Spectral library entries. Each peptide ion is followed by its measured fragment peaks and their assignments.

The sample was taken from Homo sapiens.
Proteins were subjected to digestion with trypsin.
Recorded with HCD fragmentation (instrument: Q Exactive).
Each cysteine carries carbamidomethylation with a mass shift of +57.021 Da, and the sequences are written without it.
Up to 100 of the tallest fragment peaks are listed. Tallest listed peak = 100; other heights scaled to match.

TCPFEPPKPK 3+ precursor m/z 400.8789
84.046 22 immonium E-H2O
84.082 27 immonium K-NH3
86.085 4
86.097 100
88.040 6
101.072 13
102.056 18 immonium E
104.054 3
110.073 21
112.088 4
116.071 3
119.083 54
120.082 22 immonium F
129.104 41 y1-H2O
130.088 7 y1-NH3
133.044 6 immonium C(cam)
136.077 18
143.119 26
145.099 6
147.114 16 y1
155.084 3
157.099 5
158.094 5
159.095 3
169.135 8
171.115 13
173.130 5
175.121 44
176.122 3
181.099 3
187.074 6
187.146 3
189.088 3
197.131 6
201.126 6
203.104 3
215.141 6
217.136 28
226.160 18 y2-H2O
227.052 7
227.102 3
229.123 4
234.095 8 a2
235.116 3
237.128 15
244.170 22 y2
245.130 19
251.155 4
254.154 8
262.089 18 b2
270.652 4
272.172 12
283.692 4 y5^2
290.151 7
300.967 3
307.689 4
312.161 3
313.847 3
323.213 15
325.678 4
326.171 4
334.677 3
347.204 4
363.204 5
365.199 4
372.252 4
374.174 11
375.168 4
382.219 4
383.213 8
398.690 3
399.198 3
403.235 7
416.213 9
417.227 3
442.287 4
446.273 5
457.733 3
466.741 15
469.316 7 y4
470.277 9 y8^2
494.273 3
506.224 3
540.295 21
551.801 7
552.295 4
556.303 3
559.353 3
566.374 35 y5
593.335 4
614.367 10
644.394 3
651.332 5
668.357 16
669.370 3
677.403 6 y6-H2O
695.407 6 y6
831.420 13
842.482 9 y7
932.473 17
ID confidence: high, 99%

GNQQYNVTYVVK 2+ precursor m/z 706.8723
101.072 82 immonium Q
102.056 12
104.054 9
110.073 53
120.082 35
127.052 24
129.067 10
129.104 68 y1-H2O
130.088 35 y1-NH3
136.077 79 immonium Y
146.094 15
147.115 87 y1
155.047 23 b2-NH3
172.074 53 b2
175.121 21
176.110 12
183.152 12
189.101 23
202.085 9
211.147 10
211.848 9
213.090 10
221.132 18
226.084 27
231.111 17
239.116 12
240.098 29
244.096 9
246.183 59 y2
249.127 13
257.130 25 internal QQ
258.148 12
276.164 17
278.119 10 internal YN
283.105 63 b3-NH3
299.148 10
300.134 50 b3
308.132 9
317.161 14
337.117 26
345.254 29 y3
360.157 9
364.193 18 internal VTY
377.201 9
391.186 9
394.140 30
407.216 10
411.162 15 b4-NH3
428.198 13 b4
460.225 20
463.254 10
478.238 14 internal YNVT
508.322 31 y4
527.302 10
527.806 12
535.273 21
535.790 13
548.802 18 y9-NH3^2
549.308 32
571.274 9
577.307 12
584.328 18
591.270 9
603.822 9
609.370 63 y5
612.335 39 y10-H2O^2
616.285 9
623.299 11
648.355 18
685.374 8
685.871 9
689.351 15
691.362 11
698.360 16 precursor-NH3^2
699.352 9
709.431 12
740.374 11
777.401 17
785.414 9
787.380 17
788.398 10
805.440 11
822.480 78 y7
854.404 11
906.445 21
922.450 10
924.450 9
985.548 100 y8
996.510 11
1030.559 10
1035.482 17
1036.504 12
1054.603 12
1069.548 11
1070.539 18
1087.523 11
1096.586 28 y9-NH3
1113.611 41 y9
1114.595 28
1164.538 18
ID confidence: high, 99%

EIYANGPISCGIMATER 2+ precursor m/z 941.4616
136.077 76 immonium Y
157.099 10
175.122 24 y1
185.094 18
197.132 10
200.142 8
207.117 10
215.142 65 a2
235.113 15
243.137 70 b2
253.127 8
254.116 11
272.124 8
291.174 9
295.136 6
300.936 7
304.168 8 y2
314.157 6
349.161 14
376.196 7
387.197 10 y3-H2O
388.194 30 b3-H2O
405.214 26 y3
406.201 32 b3
415.204 6
459.233 10 b4-H2O
476.249 25 y4
500.271 7
509.277 8
520.243 10
546.278 7
571.294 7
607.294 34 y5
617.814 16 y11^2
618.306 7
630.304 16 b6-H2O
631.294 13
646.326 9 y12^2
648.302 8 b6
649.303 9
676.409 7
677.420 12
704.376 7
739.346 6
761.394 7
764.369 6
777.395 36 y7
778.409 14
811.895 6
826.986 7
827.492 35
827.990 60
831.729 12
832.057 8
832.384 8
836.397 10
861.425 6
921.431 7
923.462 13
932.476 7
932.991 8
933.441 7
937.442 44 y8
939.425 7
977.489 8
1024.470 100 y9
1026.491 14
1030.473 13
1030.953 18
1031.487 17
1080.990 16
1081.509 29
1106.550 9
1107.494 10
1137.548 8 y10
1144.700 12
1145.677 13
1154.523 8
1155.040 13
1166.553 8
1177.553 9
1178.532 19
1189.554 9
1198.554 16
1234.614 77 y11
1235.597 49
1247.060 11
1291.633 92 y12
1315.602 14
1382.742 21
1386.650 12
1388.682 19
1389.650 12 b13-NH3
1405.687 62 y13
1406.632 40 b13
1407.676 17
1459.703 9 b14-H2O
1476.729 30 y14
1477.712 15 b14
1639.740 10 y15
ID confidence: high, 99%